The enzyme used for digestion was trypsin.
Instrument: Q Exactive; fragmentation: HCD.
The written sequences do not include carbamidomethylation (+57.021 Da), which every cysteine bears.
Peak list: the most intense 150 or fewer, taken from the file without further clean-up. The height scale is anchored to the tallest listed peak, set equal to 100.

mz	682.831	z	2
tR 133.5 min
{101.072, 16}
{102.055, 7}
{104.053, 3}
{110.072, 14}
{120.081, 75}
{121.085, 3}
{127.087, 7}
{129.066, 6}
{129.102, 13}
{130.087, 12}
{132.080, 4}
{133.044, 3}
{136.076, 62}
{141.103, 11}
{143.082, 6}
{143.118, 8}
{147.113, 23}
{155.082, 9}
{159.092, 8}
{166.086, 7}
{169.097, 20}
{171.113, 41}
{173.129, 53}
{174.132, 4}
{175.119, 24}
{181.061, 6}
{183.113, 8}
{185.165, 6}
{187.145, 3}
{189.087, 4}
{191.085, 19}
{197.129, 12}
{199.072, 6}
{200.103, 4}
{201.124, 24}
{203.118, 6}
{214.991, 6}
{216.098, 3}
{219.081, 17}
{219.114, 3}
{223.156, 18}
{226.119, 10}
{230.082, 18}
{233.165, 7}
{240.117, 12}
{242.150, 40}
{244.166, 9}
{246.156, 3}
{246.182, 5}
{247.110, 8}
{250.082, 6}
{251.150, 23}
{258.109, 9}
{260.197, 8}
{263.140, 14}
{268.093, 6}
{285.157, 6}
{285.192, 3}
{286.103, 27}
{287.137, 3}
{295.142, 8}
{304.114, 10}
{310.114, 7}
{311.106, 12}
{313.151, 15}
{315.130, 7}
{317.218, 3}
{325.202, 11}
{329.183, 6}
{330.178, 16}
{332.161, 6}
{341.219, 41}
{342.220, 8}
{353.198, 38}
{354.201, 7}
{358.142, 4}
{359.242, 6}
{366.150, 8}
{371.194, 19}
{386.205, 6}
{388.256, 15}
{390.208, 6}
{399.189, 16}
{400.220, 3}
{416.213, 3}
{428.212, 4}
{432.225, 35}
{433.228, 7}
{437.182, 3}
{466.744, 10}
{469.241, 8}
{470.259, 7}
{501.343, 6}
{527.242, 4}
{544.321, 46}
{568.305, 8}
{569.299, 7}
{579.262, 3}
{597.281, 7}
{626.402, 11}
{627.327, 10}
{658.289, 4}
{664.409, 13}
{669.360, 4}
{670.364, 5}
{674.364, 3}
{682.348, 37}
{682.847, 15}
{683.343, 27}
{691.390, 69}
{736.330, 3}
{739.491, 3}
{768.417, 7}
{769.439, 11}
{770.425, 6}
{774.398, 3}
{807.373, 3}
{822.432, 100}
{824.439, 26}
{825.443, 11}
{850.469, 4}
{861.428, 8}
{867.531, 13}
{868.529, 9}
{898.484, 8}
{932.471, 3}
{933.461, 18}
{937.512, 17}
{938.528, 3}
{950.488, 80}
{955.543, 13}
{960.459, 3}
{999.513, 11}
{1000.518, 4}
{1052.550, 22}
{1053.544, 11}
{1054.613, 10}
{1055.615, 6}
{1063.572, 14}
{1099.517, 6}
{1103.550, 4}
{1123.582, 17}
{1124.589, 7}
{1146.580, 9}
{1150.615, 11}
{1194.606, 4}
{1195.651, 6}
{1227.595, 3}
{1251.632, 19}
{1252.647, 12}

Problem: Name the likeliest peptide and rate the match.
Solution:
1. M(+15.99)AFTEWIEPPK 99%

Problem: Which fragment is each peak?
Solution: 147.113 (y1); 244.166 (y2); 341.219 (y3); 470.259 (y4); 769.439 (y6); 898.484 (y7); 999.513 (y8); 1146.580 (y9); 219.081 (b2); 366.150 (b3); 129.102 (y1-H2O); 130.087 (y1-NH3); 155.082 (b2-CH4SO); 191.085 (a2); 102.055 (imm(E)); 104.053 (imm(M)); 120.081 (imm(F)); 159.092 (imm(W)); 121.085 (imm(F) 13C); 342.220 (y3 13C); 1000.518 (y8 13C)
Likely also present: IGAADLCYIAAVK/2 at m/z 682.86, with 171.113 (b2); 242.150 (b3); 246.182 (y2); 317.218 (y3); 388.256 (y4); 428.212 (b5); 501.343 (y5); 664.409 (y6); 824.439 (y7); 1052.550 (y9); 1123.582 (y10)